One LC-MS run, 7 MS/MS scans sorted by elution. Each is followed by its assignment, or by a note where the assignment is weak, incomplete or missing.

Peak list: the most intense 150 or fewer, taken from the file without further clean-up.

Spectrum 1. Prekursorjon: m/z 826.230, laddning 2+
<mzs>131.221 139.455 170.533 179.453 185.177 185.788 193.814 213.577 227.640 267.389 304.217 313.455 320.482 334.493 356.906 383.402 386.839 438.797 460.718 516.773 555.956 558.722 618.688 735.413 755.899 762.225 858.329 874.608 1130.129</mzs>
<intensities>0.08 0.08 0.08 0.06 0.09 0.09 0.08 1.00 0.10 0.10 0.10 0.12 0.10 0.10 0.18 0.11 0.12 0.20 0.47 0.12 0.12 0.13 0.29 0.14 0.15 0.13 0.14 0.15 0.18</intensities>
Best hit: unknown

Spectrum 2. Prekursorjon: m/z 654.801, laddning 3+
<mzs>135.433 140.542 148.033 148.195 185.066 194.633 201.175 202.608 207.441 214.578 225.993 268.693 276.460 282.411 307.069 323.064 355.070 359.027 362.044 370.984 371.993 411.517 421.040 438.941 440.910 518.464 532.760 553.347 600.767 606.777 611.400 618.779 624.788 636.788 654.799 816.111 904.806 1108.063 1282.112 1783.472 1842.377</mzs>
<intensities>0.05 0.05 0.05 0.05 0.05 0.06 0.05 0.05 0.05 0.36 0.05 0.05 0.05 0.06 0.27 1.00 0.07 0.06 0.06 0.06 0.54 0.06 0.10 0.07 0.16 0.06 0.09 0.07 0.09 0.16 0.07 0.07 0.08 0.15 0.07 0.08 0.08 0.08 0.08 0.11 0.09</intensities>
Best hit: not identified

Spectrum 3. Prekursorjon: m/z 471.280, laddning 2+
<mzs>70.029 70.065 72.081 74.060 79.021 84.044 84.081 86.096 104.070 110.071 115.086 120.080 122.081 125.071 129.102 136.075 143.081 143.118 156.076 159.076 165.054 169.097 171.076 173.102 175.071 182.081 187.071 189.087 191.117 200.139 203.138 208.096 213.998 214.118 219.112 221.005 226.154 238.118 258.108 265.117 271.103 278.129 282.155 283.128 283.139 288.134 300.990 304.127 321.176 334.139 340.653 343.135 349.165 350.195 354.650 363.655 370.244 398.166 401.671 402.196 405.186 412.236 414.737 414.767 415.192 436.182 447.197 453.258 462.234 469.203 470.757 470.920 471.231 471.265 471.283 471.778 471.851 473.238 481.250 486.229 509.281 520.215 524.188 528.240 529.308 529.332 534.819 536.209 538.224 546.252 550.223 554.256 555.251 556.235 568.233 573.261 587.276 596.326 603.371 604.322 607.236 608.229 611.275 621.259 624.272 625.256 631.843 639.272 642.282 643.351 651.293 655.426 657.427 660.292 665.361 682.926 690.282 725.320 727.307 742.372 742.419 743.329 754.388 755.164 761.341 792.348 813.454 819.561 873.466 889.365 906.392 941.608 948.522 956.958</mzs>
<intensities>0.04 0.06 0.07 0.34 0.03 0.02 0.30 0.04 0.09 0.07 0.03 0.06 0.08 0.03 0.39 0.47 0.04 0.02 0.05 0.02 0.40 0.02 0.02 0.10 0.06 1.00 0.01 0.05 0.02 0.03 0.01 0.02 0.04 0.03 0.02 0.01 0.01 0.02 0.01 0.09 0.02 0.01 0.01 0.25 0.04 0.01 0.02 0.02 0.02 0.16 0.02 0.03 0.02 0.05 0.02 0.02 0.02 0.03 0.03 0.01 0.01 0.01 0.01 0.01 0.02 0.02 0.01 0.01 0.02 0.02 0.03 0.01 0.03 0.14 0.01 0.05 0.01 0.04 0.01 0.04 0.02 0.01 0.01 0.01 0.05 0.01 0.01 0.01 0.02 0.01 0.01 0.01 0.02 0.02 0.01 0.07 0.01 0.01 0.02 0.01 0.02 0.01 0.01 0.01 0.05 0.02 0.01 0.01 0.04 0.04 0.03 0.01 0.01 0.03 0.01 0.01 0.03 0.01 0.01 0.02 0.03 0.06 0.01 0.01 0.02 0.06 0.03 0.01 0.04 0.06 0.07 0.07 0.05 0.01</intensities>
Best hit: no peptide assigned

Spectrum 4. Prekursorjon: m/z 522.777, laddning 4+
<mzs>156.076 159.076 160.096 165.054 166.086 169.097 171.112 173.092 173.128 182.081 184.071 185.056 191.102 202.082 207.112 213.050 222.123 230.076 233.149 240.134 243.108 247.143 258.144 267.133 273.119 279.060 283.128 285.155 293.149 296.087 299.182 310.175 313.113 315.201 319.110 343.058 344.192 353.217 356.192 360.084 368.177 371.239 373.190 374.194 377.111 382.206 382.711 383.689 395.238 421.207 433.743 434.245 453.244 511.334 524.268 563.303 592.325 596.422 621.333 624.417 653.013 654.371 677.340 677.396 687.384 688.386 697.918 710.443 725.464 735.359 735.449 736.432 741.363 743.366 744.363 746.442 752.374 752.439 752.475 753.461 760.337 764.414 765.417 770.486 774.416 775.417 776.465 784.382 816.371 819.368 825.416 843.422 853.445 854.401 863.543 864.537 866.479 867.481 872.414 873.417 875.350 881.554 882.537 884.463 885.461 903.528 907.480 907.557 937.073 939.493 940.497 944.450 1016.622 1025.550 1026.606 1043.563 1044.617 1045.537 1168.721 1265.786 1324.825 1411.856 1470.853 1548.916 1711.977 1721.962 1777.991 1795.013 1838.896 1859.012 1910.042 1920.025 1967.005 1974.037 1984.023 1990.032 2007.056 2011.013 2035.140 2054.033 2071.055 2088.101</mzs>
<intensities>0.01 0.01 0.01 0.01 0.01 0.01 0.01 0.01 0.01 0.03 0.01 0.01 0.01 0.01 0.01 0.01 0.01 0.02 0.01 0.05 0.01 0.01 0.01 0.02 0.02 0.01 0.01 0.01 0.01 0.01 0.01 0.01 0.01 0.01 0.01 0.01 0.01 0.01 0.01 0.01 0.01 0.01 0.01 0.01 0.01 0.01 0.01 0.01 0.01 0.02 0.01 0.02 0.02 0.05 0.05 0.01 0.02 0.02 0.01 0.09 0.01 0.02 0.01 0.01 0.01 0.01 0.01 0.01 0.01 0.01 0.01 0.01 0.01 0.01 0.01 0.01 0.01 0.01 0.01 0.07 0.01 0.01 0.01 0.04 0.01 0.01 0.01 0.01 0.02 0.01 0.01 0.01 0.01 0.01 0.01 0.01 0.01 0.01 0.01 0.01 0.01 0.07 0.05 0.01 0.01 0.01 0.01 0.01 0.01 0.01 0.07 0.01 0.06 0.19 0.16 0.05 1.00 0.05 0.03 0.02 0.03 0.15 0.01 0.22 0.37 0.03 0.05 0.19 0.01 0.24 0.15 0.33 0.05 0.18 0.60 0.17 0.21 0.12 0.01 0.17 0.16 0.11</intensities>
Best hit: NDM(+15.99)YHSRALQVVRARKQ
ID confidence: 90%
Explained intensity: 25%
Protein's organism: Homo sapiens
Peaks accounted for:
1711.977	y14
1859.012	y15
1548.916	y13
1795.013	y15-CH4SO
1974.037	y16
1411.856	y12
1910.042	y16-CH4SO
1324.825	y11
1168.721	y10
230.076	b2
202.082	a2
697.918	y12-NH3^2+
377.111	b3
258.144	y2-NH3
213.050	b2-NH3
360.084	b3-NH3
313.113	b3-CH4SO

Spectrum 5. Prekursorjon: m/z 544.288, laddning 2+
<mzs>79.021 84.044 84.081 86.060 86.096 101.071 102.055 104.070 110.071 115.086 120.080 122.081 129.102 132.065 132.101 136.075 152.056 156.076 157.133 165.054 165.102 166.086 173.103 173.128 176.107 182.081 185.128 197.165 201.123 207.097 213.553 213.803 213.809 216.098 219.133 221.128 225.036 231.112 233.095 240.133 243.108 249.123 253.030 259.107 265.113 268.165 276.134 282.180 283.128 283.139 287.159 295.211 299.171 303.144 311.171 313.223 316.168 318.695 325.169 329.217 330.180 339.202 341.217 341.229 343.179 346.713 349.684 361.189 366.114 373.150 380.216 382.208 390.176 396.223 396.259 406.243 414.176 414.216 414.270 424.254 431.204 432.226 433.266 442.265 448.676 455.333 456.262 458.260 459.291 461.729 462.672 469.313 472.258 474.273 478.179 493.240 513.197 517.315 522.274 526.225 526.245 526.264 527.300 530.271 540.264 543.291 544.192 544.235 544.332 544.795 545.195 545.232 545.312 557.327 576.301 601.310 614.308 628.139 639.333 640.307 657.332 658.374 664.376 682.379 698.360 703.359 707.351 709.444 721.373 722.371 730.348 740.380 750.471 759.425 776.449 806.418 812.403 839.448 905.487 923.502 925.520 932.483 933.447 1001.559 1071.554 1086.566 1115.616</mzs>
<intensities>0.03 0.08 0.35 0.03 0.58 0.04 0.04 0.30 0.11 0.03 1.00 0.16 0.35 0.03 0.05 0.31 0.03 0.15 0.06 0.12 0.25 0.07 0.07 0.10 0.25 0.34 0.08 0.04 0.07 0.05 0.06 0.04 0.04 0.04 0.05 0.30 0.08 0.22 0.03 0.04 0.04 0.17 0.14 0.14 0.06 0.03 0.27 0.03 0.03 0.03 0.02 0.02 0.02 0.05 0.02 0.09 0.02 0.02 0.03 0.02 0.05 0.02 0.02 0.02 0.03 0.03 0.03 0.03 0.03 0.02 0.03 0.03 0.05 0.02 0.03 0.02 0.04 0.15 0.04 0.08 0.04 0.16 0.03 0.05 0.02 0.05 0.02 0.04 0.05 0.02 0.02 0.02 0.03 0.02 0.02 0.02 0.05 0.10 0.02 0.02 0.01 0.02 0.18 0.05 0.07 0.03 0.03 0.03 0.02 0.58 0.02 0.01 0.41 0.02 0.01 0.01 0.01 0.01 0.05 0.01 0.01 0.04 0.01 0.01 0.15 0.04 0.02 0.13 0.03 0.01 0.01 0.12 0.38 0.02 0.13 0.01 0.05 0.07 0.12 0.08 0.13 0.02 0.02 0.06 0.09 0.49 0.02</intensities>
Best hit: FTVTVKETY
ID confidence: 98%
Explained intensity: 26%
Protein's organism: Homo sapiens
Peaks accounted for:
120.080	imm(F)
84.081	imm(K-NH3)
182.081	y1
136.075	imm(Y)
221.128	a2
231.112	b2-H2O
249.123	b2
740.380	y6
84.044	imm(E-H2O)
540.264	y4
839.448	y7
639.333	y5
330.180	b3-H2O
102.055	imm(E)
458.260	TVKE internal
283.128	y2
329.217	TVK internal

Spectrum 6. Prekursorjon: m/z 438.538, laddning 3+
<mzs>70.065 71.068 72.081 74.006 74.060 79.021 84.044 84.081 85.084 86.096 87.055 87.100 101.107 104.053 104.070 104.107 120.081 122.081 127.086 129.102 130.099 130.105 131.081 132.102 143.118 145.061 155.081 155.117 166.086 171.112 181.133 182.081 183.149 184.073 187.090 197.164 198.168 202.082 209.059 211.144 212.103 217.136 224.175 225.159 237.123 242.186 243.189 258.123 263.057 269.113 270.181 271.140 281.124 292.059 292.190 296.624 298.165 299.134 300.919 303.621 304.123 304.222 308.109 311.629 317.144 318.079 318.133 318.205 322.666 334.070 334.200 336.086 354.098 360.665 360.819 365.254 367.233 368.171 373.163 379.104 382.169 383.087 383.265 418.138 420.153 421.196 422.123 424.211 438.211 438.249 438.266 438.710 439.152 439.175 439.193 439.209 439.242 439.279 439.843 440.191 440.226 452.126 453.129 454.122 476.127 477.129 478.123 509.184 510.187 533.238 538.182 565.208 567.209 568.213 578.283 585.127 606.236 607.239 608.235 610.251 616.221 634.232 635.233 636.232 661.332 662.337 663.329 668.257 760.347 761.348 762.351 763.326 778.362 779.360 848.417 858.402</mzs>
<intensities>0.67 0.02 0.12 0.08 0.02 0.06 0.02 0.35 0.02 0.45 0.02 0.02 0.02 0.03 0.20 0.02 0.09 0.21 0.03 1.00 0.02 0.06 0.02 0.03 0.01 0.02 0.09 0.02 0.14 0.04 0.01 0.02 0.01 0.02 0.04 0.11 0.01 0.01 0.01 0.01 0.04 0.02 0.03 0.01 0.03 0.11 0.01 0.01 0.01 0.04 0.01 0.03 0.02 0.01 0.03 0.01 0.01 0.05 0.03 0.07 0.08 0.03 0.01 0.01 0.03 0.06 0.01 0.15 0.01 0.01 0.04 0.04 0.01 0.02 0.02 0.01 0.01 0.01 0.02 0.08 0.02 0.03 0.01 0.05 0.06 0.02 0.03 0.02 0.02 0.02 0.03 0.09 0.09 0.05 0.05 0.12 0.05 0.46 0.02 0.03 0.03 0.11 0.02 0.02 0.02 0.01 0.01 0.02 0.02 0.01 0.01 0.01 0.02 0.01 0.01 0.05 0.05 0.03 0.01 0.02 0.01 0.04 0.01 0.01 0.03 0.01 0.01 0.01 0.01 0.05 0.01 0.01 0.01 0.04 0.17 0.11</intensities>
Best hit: no peptide assigned

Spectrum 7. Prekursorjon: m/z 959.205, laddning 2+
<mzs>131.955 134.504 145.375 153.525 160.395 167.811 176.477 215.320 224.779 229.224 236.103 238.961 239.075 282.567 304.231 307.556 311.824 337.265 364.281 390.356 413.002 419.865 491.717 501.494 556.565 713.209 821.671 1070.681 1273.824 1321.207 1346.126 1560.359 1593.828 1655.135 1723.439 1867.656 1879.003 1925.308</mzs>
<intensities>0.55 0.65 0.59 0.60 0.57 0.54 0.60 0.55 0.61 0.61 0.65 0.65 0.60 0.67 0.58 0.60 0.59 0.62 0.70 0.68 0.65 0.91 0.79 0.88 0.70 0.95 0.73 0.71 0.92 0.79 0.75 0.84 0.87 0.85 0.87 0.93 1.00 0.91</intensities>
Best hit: not identified

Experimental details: Species listed for the study: Homo sapiens and Human immunodeficiency virus 1. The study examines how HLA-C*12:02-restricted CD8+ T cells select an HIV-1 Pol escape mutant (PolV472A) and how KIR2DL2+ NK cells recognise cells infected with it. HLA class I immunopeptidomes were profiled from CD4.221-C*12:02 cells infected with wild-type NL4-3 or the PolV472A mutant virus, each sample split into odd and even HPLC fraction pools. The sample: strain: CD4.221-C*12:02; material: B lymphoblastoid cells; treatment: HIV-1 NL4-3 infection; genotype: virus wild type; time: 3 days post infection; extract: HLA class I peptides (W6/32 immunoprecipitation); fraction: even fraction pool. The peptides were analyzed without enzymatic digestion. The measurements were made on Q Exactive HF.